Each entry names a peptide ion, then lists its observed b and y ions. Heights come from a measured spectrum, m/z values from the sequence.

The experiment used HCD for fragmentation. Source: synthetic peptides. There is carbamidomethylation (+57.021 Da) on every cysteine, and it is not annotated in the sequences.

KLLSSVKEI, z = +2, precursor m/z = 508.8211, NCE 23
132.102 -- 70 <y1>
242.186 -- 180 <b2>
261.145 -- 170 <y2>
355.270 -- 150 <b3>
378.753 -- 10 <b7^2+>
389.239 -- 150 <y3>
442.302 -- 40 <b4>
443.274 -- 999 <b8^2+>
488.308 -- 30 <y4>
529.334 -- 30 <b5>
575.340 -- 80 <y5>
628.403 -- 300 <b6>
662.372 -- 270 <y6>
756.498 -- 480 <b7>
775.456 -- 549 <y7>
885.540 -- 70 <b8>
888.540 -- 430 <y8>

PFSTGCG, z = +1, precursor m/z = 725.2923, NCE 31
236.070 -- 689 <y2>
245.128 -- 949 <b2>
293.091 -- 529 <y3>
332.160 -- 999 <b3>
394.139 -- 400 <y4>
433.208 -- 200 <b4>
481.171 -- 519 <y5>
628.240 -- 180 <y6>
650.260 -- 170 <b6>

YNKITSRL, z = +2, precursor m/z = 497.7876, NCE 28
132.102 -- 70 <y1>
278.114 -- 290 <b2>
359.235 -- 410 <y6^2+>
375.235 -- 110 <y3>
406.208 -- 130 <b3>
416.256 -- 390 <y7^2+>
432.240 -- 90 <b7^2+>
476.283 -- 849 <y4>
519.293 -- 140 <b4>
589.367 -- 999 <y5>
717.462 -- 549 <y6>

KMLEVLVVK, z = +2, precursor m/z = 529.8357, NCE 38
147.113 -- 999 <y1>
246.181 -- 617 <y2>
260.143 -- 88 <b2>
345.250 -- 264 <y3>
373.227 -- 88 <b3>
458.334 -- 206 <y4>
502.269 -- 88 <b4>
557.402 -- 147 <y5>
601.338 -- 352 <b5>
686.445 -- 323 <y6>
714.422 -- 441 <b6>
799.529 -- 441 <y7>
813.490 -- 206 <b7>
930.569 -- 264 <y8>

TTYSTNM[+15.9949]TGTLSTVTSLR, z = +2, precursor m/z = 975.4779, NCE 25
175.119 -- 240 <y1>
203.103 -- 130 <b2>
288.203 -- 120 <y2>
366.166 -- 90 <b3>
375.235 -- 370 <y3>
453.198 -- 120 <b4>
476.283 -- 659 <y4>
554.246 -- 30 <b5>
575.351 -- 270 <y5>
641.837 -- 20 <y12^2+>
668.289 -- 70 <b6>
676.399 -- 330 <y6>
698.859 -- 100 <y13^2+>
749.383 -- 90 <y14^2+>
763.431 -- 999 <y7>
792.898 -- 290 <y15^2+>
815.324 -- 140 <b7>
874.430 -- 729 <y16^2+>
876.515 -- 490 <y8>
916.372 -- 60 <b8>
924.954 -- 30 <y17^2+>
977.563 -- 310 <y9>
1034.584 -- 959 <y10>
1074.441 -- 20 <b10>
1135.632 -- 889 <y11>
1187.525 -- 30 <b11>
1274.557 -- 30 <b12>
1282.667 -- 390 <y12>
1396.710 -- 490 <y13>
1497.758 -- 270 <y14>
1584.790 -- 310 <y15>
1747.853 -- 30 <y16>

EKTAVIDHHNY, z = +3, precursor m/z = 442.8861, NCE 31
182.081 -- 957 <y1>
258.145 -- 383 <b2>
285.625 -- 298 <y4^2+>
296.124 -- 383 <y2>
343.138 -- 213 <y5^2+>
359.193 -- 128 <b3>
399.680 -- 446 <y6^2+>
430.230 -- 170 <b4>
433.183 -- 999 <y3>
449.214 -- 404 <y7^2+>
484.733 -- 255 <y8^2+>
516.267 -- 64 <b9^2+>
529.298 -- 191 <b5>
535.257 -- 425 <y9^2+>
570.242 -- 489 <y4>
573.289 -- 234 <b10^2+>
599.304 -- 64 <y10^2+>
685.269 -- 638 <y5>
798.353 -- 446 <y6>
894.468 -- 42 <b8>
897.421 -- 170 <y7>
968.458 -- 42 <y8>

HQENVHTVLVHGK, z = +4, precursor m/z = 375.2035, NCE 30
147.113 -- 370 <y1>
171.100 -- 350 <y3^2+>
204.134 -- 639 <y2>
220.634 -- 40 <y4^2+>
255.109 -- 30 <b4^2+>
266.125 -- 320 <b2>
297.512 -- 100 <y8^3+>
341.193 -- 959 <y3>
373.172 -- 509 <b6^2+>
377.235 -- 30 <y7^2+>
395.167 -- 160 <b3>
423.696 -- 999 <b7^2+>
440.262 -- 250 <y4>
445.764 -- 60 <y8^2+>
473.230 -- 430 <b8^2+>
509.210 -- 410 <b4>
529.773 -- 140 <b9^2+>
553.346 -- 390 <y5>
579.307 -- 30 <b10^2+>
608.279 -- 480 <b5>
652.414 -- 70 <y6>
745.338 -- 40 <b6>
753.462 -- 80 <y7>